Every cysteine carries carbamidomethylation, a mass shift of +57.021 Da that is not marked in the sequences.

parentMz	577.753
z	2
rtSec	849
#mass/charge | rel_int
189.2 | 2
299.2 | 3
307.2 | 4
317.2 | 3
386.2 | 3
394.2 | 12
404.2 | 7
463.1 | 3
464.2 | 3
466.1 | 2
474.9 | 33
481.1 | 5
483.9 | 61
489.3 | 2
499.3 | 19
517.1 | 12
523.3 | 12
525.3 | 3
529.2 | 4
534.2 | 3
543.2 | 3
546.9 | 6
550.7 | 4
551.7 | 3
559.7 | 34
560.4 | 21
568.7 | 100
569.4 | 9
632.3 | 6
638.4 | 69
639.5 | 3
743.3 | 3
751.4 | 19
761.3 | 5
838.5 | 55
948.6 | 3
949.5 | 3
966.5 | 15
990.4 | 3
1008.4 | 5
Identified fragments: y2 (307.2) | y3 (394.2) | y4 (523.3) | y5 (638.4) | y6 (751.4) | y7 (838.5) | y8 (966.5) | y8 2+ (483.9) | y9 2+ (534.2) | b2 (189.2) | b3 (317.2) | b4 (404.2) | b6 (632.3) | b7 (761.3) | b9 (1008.4) | y8-H2O (948.6) | y8-NH3 (949.5) | y8-H2O 2+ (474.9) | y9-H2O 2+ (525.3) | b3-H2O (299.2) | b4-H2O (386.2) | b5-H2O (499.3) | b7-H2O (743.3) | b9-H2O (990.4) | precursor-H2O 2+ (568.7) | y5 isotope (639.5)
Sequences that fit:
1. STQSIDESCK	99%
Modifications: only the fixed ones
Theoretical neutral mass: 1153.4921 Da
Matched intensity: 80%
Backbone bonds with an ion: 9 of 9
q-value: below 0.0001

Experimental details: The sample originates from Verticillium longisporum. Sample details: strain: Vl43; material: culture supernatant (exoproteome); medium: simulated xylem medium; time: 4 days in test medium after 4 days pre-culture. Protease used: trypsin. Which instrument and fragmentation? LTQ Orbitrap Velos and CID. Fragment masses are of low resolution, good to about 0.5 m/z.